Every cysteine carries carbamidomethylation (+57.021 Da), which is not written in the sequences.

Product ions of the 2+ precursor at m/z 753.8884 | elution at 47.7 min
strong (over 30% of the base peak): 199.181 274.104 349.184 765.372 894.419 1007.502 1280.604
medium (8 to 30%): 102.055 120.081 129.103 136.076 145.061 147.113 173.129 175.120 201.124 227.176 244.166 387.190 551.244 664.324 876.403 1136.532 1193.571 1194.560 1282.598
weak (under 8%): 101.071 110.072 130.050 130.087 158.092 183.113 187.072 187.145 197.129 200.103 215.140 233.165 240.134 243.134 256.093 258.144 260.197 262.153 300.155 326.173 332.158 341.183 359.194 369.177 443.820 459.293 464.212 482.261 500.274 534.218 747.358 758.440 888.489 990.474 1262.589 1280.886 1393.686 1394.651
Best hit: ILSGEIETLSDSSR
Probability correct: 99%
Modified residues: none
Chemical formula: C62H107N17O26
Theoretical neutral mass: 1505.7573 Da
Precursor mass error: +3.3 ppm
Intensity explained: 83%
Bonds covered: 12 of 13
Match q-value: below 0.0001
Measured neutral mass: 1505.762 Da
Residues the ladder does not order: G4-E5
Peak annotations:
E immonium: 102.055
internal SG: 145.061
y1-NH3: 158.092
internal LS-CO: 173.129
y1: 175.120
internal LS-H2O: 183.113
internal GE: 187.072
internal TL-CO: 187.145
internal TL-H2O: 197.129
a2: 199.181
internal LS: 201.124
internal TL: 215.140
b2: 227.176
internal LSG-H2O: 240.134
internal EI: 243.134
internal SGE-H2O: 256.093
internal LSG: 258.144
y2: 262.153
internal SGE: 274.104
internal GEI: 300.155
y3-NH3: 332.158
y3: 349.184
internal LSGE: 387.190
y4: 464.212
b5-H2O: 482.261
b5: 500.274
y5-NH3: 534.218
y5: 551.244
y6: 664.324
y7-H2O: 747.358
y7: 765.372
y8-H2O: 876.403
y8: 894.419
y9-NH3: 990.474
y9: 1007.502
y11: 1193.571
y12-H2O: 1262.589
y12: 1280.604
y13: 1393.686

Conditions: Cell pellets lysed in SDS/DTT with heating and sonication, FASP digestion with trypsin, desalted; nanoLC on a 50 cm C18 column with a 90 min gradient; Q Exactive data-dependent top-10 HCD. Recorded for this sample: material: cell pellet. Proteolysis was carried out with trypsin. The measurements were made on Q Exactive.